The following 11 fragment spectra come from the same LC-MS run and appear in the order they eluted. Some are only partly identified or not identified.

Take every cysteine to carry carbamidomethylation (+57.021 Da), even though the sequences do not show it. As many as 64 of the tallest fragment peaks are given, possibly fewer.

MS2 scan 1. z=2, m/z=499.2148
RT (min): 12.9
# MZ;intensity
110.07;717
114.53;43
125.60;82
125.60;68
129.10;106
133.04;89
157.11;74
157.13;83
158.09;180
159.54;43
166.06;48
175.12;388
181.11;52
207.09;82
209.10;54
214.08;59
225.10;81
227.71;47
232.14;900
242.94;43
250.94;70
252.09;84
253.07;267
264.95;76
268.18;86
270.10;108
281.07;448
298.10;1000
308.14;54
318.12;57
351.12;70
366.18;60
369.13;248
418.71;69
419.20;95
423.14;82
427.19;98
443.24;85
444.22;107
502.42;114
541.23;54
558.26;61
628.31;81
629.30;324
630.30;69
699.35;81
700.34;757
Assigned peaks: 175.12 = y1 +R | 232.14 = y2 +G | 444.22 = y4 +PN[Deamidated] | 558.26 = y5 +N | 629.30 = y6 +A | 700.34 = y7 +A | 419.20 = y8++ +H | 298.10 = b2 +CH | 369.13 = b3 +A | 157.11 = y1-H2O | 158.09 = y1-NH3 | 427.19 = y4-NH3 | 541.23 = y5-NH3 | 351.12 = b3-H2O | 133.04 = a1 | 270.10 = a2 | 181.11 = internal-HA-CO | 209.10 = internal-HA | 110.07 = H immonium
Top hit: CHAANPN[Deamidated]GR (98%)
Mods: deamidation on N7; Measured neutral mass: 996.415 Da

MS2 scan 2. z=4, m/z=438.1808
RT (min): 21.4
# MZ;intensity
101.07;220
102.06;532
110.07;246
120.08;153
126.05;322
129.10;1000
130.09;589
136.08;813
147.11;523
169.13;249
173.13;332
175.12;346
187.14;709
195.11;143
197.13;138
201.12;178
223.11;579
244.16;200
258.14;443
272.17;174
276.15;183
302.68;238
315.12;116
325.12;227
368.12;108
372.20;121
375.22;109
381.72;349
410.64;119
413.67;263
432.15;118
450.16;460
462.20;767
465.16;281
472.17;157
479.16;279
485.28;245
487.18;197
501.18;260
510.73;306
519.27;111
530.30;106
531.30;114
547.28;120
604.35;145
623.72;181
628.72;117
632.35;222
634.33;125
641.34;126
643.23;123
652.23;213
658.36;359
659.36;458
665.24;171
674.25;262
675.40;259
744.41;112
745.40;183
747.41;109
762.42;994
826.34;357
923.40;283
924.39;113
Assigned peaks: 147.11 = y1 +K | 276.15 = y2 +E | 375.22 = y3 +V | 924.39 = y8 | 826.34 = b7 | 129.10 = y1-H2O | 130.09 = y1-NH3 | 258.14 = y2-H2O | 628.72 = b11-H2O++ | 223.11 = a2 | 101.07 = Q immonium | 102.06 = E immonium | 110.07 = H immonium | 136.08 = Y immonium
Top hit: SYSCQVTHEGSTVEK + a calcium ion in place of two protons (+37.947 Da) (site open) (40%) / other (60%)
Measured neutral mass: 1748.694 Da

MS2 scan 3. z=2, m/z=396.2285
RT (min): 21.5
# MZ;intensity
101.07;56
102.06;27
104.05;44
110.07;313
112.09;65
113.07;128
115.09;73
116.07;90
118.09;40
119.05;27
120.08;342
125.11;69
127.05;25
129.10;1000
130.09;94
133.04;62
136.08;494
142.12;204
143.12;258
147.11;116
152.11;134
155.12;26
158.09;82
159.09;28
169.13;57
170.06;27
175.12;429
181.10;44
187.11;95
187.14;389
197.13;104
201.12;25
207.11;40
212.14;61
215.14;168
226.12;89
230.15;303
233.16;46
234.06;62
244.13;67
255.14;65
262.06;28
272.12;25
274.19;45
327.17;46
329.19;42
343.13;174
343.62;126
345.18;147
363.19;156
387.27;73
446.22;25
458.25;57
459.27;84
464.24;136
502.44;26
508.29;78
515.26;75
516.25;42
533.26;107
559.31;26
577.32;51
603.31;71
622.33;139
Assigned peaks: 175.12 = y1 +R | 230.15 = b2 +TK | 446.22 = b4 +ES | 559.31 = b5 +L | 158.09 = y1-NH3 | 212.14 = b2-H2O | 102.06 = E immonium | 112.09 = R-NH3 immonium
Top hit: TKESLGR at M+1 (40%) / other (60%)
Measured neutral mass: 790.442 Da (M+1 peak)

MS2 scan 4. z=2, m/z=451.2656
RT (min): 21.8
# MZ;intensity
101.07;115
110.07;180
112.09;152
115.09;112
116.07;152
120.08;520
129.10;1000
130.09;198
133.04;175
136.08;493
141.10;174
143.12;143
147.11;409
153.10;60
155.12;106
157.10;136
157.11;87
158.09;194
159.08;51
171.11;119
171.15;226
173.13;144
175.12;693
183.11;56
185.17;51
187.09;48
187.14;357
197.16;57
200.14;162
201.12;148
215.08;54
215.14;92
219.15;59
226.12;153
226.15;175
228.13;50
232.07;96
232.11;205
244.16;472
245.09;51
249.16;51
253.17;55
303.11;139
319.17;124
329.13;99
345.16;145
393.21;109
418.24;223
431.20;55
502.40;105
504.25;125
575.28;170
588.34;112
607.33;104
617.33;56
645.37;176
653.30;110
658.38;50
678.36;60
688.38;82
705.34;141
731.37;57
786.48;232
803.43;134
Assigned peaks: no ion series assigned
Top hit: no reliable match
Measured neutral mass: 900.517 Da

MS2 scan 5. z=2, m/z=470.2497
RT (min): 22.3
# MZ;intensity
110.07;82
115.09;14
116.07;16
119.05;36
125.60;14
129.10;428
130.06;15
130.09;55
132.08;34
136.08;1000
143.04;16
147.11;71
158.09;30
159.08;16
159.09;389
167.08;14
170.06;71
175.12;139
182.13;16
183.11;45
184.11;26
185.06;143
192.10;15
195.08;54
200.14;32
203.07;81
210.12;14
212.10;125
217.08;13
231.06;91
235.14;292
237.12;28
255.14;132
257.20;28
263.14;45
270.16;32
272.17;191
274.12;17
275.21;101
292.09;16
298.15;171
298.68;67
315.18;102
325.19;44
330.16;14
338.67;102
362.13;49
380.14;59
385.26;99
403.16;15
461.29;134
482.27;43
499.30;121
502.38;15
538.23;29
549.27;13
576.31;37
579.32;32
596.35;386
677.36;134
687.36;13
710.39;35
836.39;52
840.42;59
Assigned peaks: 147.11 = y1 +K | 275.21 = y2 +K | 461.29 = y3 +W | 576.31 = y4 +D | 677.36 = y5 +T | 840.42 = y6 +Y | 263.14 = b2 +VY | 129.10 = y1-H2O | 130.09 = y1-NH3 | 257.20 = y2-H2O | 235.14 = a2 | 362.13 = internal-YTD-H2O | 380.14 = internal-YTD | 403.16 = internal-TDW | 136.08 = Y immonium | 159.09 = W immonium
Top hit: VYTDWKK (95%)
Mods: none; Measured neutral mass: 938.485 Da; Peptide ends: one end was not made by the enzyme

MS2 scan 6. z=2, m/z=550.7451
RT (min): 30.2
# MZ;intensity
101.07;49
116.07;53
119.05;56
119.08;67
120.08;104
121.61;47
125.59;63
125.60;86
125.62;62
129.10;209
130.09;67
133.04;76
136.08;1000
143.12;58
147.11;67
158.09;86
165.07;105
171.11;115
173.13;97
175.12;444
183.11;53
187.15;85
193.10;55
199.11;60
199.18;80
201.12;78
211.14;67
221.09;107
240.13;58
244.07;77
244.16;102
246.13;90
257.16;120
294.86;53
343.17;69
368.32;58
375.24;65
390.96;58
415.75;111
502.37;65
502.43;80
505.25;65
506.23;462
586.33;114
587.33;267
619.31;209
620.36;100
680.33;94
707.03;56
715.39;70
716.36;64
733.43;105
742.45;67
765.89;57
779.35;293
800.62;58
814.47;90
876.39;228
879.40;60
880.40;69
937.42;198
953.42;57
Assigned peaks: 175.12 = y1 +R | 343.17 = y3 +Q[Ammonia-loss]G | 506.23 = y4 +Y | 619.31 = y5 +I | 779.35 = y6 +C | 880.40 = y7 +T | 937.42 = y8 +G | 221.09 = b2 +YG | 158.09 = y1-NH3 | 193.10 = a2 | 133.04 = C(cam) immonium | 136.08 = Y immonium
Top hit: YGTCIYQ[Ammonia-loss]GR (70%) / other (30%)
Measured neutral mass: 1099.476 Da

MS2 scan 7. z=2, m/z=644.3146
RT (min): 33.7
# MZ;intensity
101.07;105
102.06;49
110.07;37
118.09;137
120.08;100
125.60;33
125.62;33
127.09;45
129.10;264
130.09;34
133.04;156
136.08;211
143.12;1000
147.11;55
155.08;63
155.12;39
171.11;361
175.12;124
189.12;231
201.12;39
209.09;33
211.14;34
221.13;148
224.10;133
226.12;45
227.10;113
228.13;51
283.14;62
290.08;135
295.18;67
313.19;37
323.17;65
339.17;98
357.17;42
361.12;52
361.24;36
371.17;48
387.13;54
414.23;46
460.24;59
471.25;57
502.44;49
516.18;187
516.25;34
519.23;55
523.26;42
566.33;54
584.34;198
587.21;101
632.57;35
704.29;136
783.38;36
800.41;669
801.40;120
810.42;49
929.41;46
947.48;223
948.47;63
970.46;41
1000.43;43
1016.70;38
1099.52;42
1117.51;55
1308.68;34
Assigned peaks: 118.09 = y1 +V | 189.12 = y2 +A | 704.29 = y6 | 1117.51 = y10 | 171.11 = b2 +AV | 228.13 = b3 +G | 471.25 = b5 +DK | 584.34 = b6 +L | 970.46 = b9 +PEC | 566.33 = b6-H2O | 143.12 = a2 | 387.13 = internal-PEC | 414.23 = internal-GDKL | 587.21 = internal-PECEA | 102.06 = E immonium | 133.04 = C(cam) immonium
Top hit: AVGDKLPECEAV (99%)
Mods: only the fixed ones; Measured neutral mass: 1286.615 Da; Peptide ends: one end was not made by the enzyme

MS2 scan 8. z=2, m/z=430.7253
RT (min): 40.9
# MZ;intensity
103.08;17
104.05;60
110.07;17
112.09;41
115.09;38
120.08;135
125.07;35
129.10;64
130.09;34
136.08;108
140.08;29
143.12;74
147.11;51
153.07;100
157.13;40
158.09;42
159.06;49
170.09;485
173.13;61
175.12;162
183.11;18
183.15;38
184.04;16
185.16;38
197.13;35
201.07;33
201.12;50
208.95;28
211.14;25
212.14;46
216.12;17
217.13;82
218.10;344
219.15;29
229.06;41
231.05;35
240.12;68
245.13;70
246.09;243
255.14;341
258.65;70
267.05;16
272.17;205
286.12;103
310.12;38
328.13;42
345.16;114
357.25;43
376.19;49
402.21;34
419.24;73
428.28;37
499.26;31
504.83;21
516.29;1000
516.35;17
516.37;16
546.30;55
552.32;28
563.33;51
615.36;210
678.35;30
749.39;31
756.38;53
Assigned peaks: 175.12 = y1 +R | 272.17 = y2 +P | 419.24 = y3 +F | 516.29 = y4 +P | 258.65 = y4++ | 615.36 = y5 +V | 246.09 = b2 +NM | 345.16 = b3 +V | 158.09 = y1-NH3 | 255.14 = y2-NH3 | 402.21 = y3-NH3 | 499.26 = y4-NH3 | 229.06 = b2-NH3 | 328.13 = b3-NH3 | 218.10 = a2 | 197.13 = internal-VP | 217.13 = internal-PF-CO | 245.13 = internal-PF | 104.05 = M immonium | 112.09 = R-NH3 immonium | 120.08 = F immonium
Top hit: NMVPFPR (99%)
Mods: none; Measured neutral mass: 859.436 Da; Peptide ends: one end was not made by the enzyme

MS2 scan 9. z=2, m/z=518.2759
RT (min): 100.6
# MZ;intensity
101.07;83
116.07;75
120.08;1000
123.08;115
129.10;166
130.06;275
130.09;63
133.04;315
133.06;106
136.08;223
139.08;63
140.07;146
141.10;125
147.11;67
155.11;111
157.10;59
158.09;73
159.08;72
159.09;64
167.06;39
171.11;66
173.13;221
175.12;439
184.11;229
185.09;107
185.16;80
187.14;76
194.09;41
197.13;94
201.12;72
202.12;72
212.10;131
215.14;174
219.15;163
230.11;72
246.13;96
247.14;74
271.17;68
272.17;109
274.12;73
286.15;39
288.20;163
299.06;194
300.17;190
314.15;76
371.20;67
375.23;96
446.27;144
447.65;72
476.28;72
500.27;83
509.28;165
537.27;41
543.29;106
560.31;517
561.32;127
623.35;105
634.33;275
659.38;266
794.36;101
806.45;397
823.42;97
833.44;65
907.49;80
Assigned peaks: 175.12 = y1 +R | 288.20 = y2 +I | 446.27 = y4 +SA | 560.31 = y5 +N | 659.38 = y6 +V | 806.45 = y7 +F | 230.11 = b2 +QT | 158.09 = y1-NH3 | 271.17 = y2-NH3 | 543.29 = y5-NH3 | 212.10 = b2-H2O | 101.07 = a1 | 202.12 = a2 | 509.28 = p-H2O++ | 159.08 = internal-SA | 219.15 = internal-FV-CO | 247.14 = internal-FV | 120.08 = F immonium
Top hit: QTFVNSAIR (90%)
Mods: none; Measured neutral mass: 1034.537 Da

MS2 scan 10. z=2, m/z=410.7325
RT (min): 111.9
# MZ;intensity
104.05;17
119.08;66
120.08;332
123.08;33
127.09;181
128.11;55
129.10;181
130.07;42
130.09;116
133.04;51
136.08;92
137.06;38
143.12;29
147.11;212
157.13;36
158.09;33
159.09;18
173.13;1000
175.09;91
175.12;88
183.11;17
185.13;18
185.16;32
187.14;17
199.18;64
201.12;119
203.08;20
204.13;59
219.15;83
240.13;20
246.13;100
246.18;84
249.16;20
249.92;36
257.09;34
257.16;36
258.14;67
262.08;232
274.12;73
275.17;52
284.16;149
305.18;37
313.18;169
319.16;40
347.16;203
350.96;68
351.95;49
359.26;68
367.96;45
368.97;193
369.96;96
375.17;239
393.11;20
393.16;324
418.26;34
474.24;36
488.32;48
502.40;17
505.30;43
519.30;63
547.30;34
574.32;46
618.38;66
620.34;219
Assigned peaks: 147.11 = y1 +K | 305.18 = y3 +GT | 418.26 = y4 +I | 505.30 = y5 +S | 258.14 = b5++ | 129.10 = y1-H2O | 130.09 = y1-NH3 | 201.12 = y4-NH3++
Top hit: KDASIGTK at M+1 (65%) / other (35%)
Measured neutral mass: 819.450 Da (M+1 peak)

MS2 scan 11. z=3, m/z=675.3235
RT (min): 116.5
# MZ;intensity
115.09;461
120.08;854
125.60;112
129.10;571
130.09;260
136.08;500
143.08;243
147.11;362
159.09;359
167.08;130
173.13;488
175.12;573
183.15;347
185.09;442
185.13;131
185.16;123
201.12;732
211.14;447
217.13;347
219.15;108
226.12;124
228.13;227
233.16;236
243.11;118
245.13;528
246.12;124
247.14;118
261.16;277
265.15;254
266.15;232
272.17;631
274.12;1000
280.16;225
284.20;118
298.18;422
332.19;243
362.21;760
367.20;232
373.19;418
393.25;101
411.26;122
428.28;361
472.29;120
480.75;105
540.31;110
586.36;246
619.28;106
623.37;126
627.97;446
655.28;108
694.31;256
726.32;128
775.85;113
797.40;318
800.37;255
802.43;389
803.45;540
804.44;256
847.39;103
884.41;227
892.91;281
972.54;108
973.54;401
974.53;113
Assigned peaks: 147.11 = y1 +K | 261.16 = y2 +N | 332.19 = y3 +A | 619.28 = y11++ | 892.91 = y16++ | 627.97 = y17+++ +P | 143.08 = b2 +AA | 129.10 = y1-H2O | 130.09 = y1-NH3 | 884.41 = y16-NH3++ | 115.09 = a2 | 120.08 = F immonium
Top hit: AAPSVTLFPPSSEELQANK plus a calcium ion in place of two protons (+37.947 Da), site not determined (40%) / other (60%)
Measured neutral mass: 2022.949 Da

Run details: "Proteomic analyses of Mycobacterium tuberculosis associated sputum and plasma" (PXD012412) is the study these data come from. Organisms in this study: Mycobacterium tuberculosis and Homo sapiens. Experimental condition: extract: FASP tryptic digest. Digestion: trypsin. The instrument was Q Exactive, and the fragmentation method was HCD.